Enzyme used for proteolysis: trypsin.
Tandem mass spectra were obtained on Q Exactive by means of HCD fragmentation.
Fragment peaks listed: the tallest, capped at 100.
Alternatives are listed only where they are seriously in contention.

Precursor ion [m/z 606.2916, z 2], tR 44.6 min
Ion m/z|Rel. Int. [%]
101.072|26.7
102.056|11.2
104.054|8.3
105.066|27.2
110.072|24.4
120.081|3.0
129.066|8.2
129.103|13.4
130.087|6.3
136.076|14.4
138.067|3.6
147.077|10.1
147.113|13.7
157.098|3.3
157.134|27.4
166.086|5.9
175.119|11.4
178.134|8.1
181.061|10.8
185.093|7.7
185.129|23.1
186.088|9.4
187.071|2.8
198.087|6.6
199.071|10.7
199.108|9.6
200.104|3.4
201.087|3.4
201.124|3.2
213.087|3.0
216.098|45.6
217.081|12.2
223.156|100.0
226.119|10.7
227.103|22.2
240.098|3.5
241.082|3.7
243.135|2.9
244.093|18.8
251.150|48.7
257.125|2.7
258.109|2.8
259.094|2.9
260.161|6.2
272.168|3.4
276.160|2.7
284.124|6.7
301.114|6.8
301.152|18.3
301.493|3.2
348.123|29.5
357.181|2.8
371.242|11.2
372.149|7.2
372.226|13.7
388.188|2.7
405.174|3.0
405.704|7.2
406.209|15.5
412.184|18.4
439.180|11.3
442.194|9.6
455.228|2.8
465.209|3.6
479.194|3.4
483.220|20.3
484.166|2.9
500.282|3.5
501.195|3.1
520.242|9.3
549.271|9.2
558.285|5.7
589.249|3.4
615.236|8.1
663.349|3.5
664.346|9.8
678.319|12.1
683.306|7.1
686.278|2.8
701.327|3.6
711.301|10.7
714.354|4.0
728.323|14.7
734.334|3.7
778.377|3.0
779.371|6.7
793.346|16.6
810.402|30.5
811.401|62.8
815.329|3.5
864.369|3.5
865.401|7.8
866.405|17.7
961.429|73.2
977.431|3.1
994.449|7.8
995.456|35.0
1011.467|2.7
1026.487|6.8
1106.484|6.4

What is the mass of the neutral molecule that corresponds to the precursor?
Taking the proton mass 1.00728 off the m/z and then multiplying by 2 gives 1210.569 Da.

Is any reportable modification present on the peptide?
Yep: deamidation on N5 and carbamidomethylation on C7.

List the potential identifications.
HIPAN[Deamidated]EC[Carbamidomethyl]IEK (prob. 0.99)

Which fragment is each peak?
102.056 → imm(E)
110.072 → imm(H)
129.103 → y1-H2O
130.087 → y1-NH3
147.113 → y1
223.156 → a2
251.150 → b2
276.160 → y2
284.124 → int PAN[Deamidated]
549.271 → y4
678.319 → y5
686.278 → int PAN[Deamidated]EC[Carbamidomethyl]I
793.346 → y6
864.369 → y7
961.429 → y8